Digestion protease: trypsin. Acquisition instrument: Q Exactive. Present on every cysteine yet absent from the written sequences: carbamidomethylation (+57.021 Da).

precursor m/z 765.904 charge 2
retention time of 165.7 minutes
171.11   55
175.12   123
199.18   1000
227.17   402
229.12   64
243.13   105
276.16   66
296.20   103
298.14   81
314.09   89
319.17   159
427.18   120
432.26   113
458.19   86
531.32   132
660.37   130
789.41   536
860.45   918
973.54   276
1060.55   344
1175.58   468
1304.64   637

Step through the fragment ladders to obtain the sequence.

Converting the precursor at m/z 765.904 (2+) to neutral mass gives 1529.793 Da.

Take water plus a proton (19.018) as the start and read the y series from the C-terminus:
y1 175.12: +156.10 = R
y3 319.17: +144.05 = a gap, perhaps G + S
y4 432.26: +113.09 = L/I
y5 531.32: +99.06 = V
y6 660.37: +129.05 = E
y7 789.41: +129.04 = E
y8 860.45: +71.04 = A
y9 973.54: +113.09 = L/I
y10 1060.55: +87.01 = S
y11 1175.58: +115.03 = D
y12 1304.64: +129.06 = E
End of the y ladder to MH+: 226.16 = maybe L/I + L/I

The steps fix (226.16 Da)EDSLAEEVL(144.05 Da)R, where a mass stands for residues that they leave open. Leu and Ile weigh the same, so both are written L.

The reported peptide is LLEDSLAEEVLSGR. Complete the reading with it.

226.16 Da is LL, whose residues add up to 226.168.
144.05 Da is SG, whose residues add up to 144.053.
Calculated mass 1529.794 Da; observed 1529.793 Da.

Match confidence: 0.99
Annotation:
| m/z | ion |
|---|---|
| 175.12 | y_1 |
| 319.17 | y_3 |
| 432.26 | y_4 |
| 531.32 | y_5 |
| 660.37 | y_6 |
| 789.41 | y_7 |
| 860.45 | y_8 |
| 973.54 | y_9 |
| 1060.55 | y_10 |
| 1175.58 | y_11 |
| 1304.64 | y_12 |
| 227.17 | b_2 |
| 199.18 | a_2 |
| 229.12 | internal-EV |
| 243.13 | internal-LE |